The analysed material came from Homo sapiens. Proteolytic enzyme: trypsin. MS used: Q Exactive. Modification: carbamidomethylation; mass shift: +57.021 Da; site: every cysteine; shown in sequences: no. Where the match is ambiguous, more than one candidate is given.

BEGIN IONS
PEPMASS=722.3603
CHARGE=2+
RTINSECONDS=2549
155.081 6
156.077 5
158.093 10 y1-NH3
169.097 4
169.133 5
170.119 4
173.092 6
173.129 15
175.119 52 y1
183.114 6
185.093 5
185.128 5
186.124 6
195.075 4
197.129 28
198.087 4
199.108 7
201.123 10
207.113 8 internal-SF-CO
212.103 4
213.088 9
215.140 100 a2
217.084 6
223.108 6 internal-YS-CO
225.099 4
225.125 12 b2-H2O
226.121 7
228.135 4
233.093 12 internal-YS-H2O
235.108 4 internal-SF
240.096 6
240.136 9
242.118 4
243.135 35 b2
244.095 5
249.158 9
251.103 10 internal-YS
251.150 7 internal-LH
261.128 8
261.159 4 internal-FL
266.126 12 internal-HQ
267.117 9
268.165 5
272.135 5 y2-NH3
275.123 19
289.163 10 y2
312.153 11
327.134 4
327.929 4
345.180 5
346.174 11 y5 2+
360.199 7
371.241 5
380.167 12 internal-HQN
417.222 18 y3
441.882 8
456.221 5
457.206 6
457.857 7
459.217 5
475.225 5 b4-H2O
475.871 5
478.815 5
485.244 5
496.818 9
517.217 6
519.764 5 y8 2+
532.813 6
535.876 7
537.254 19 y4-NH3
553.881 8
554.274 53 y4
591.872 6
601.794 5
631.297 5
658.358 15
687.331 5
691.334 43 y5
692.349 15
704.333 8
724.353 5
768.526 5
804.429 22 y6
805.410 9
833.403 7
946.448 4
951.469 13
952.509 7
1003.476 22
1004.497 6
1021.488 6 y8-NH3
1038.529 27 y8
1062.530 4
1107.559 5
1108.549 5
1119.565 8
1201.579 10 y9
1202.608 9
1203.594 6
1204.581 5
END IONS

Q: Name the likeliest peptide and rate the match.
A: ELYSFLHHQNR (confidence 99%)

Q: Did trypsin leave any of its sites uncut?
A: None present.